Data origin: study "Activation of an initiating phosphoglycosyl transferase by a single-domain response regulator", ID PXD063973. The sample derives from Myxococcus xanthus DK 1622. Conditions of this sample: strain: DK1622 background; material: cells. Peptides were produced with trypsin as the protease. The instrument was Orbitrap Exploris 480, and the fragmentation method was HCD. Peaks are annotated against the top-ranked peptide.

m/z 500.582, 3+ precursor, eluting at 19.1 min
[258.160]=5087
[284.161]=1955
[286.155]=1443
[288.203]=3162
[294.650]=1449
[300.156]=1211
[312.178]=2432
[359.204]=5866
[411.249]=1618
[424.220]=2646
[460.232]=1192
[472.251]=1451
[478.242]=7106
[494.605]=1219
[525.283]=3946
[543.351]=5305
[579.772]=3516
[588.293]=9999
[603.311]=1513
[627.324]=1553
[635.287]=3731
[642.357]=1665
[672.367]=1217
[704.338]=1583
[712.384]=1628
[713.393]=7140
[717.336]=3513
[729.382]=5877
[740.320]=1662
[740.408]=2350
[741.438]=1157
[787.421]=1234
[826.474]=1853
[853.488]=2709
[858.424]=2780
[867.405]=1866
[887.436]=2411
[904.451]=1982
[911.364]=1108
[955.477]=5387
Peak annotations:
359.204 → y3
579.772 → y10(2+)
635.287 → y11-18(2+)
704.338 → y6
867.405 → y7
Ranked matches: {"LVEPGHYMVDPSR": 0.90}
Molecular formula: C66H102N18O20S | Monoisotopic mass: 1498.7238 Da | Explained intensity: 14% | Cleavages seen: 4 of 12 | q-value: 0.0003 | From protein: Polyketide synthase (MXAN_4528, Q1D3S7) | Taxon: Myxococcus xanthus | Observed mass: 1498.724 Da
Probable co-eluting peptide: KLSTLPEGFNVHR, 3+, precursor 499.94. Ions: y2 312.178, y3 411.249, b5 543.351, y6 729.382, y7 858.424, y8 955.477